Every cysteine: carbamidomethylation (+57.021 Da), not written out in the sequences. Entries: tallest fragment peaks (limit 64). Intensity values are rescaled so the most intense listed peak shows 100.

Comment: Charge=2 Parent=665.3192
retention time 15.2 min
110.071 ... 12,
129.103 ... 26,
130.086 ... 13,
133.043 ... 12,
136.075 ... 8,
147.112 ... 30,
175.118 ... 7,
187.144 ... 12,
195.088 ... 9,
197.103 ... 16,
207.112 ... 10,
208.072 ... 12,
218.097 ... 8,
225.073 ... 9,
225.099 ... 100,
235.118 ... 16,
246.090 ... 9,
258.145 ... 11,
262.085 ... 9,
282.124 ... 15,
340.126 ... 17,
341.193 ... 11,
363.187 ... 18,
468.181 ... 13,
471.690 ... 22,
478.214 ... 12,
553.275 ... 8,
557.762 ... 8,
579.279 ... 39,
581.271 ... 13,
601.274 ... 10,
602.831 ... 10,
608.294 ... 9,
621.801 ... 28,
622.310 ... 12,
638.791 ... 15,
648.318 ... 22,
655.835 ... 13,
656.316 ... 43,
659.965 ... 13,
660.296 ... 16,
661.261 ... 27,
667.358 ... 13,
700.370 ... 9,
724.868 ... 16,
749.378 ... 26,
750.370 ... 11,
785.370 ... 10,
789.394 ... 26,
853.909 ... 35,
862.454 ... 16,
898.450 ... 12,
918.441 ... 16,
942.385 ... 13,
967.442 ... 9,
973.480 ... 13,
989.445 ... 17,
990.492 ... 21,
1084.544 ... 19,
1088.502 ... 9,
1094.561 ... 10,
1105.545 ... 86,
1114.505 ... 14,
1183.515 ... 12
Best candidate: SHDQLTGLDSEK
Confidence: confident
Mods: none
Formula: C54H88N16O23
Calculated monoisotopic mass: 1328.6208 Da
Cleavages seen: 9 of 11
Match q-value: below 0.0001
Taxon: Mus musculus
Order not shown by the fragments: G7-L8, S10-E11
Peak annotations:
147.112	y1 +K
363.187	y3 +SE
478.214	y4 +D
648.318	y6 +GL
749.378	y7 +T
862.454	y8 +L
990.492	y9 +Q
1105.545	y10 +D
553.275	y10²⁺
621.801	y11²⁺ +H
225.099	b2 +SH
340.126	b3 +D
468.181	b4 +Q
581.271	b5 +L
967.442	b9
1183.515	b11 +SE
129.103	y1-H2O
130.086	y1-NH3
258.145	y2-H2O
973.480	y9-NH3
1088.502	y10-NH3
197.103	a2
656.316	parent-H2O²⁺
110.071	imm. H

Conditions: Source organism: Mus musculus. Sample conditions: material: primary myoblasts; genotype: floxed control (Tnf flox); time: 2 days differentiation; extract: cytoplasmic protein fraction. Proteolytic enzyme: trypsin. Which instrument and fragmentation? Orbitrap Exploris 480 and HCD.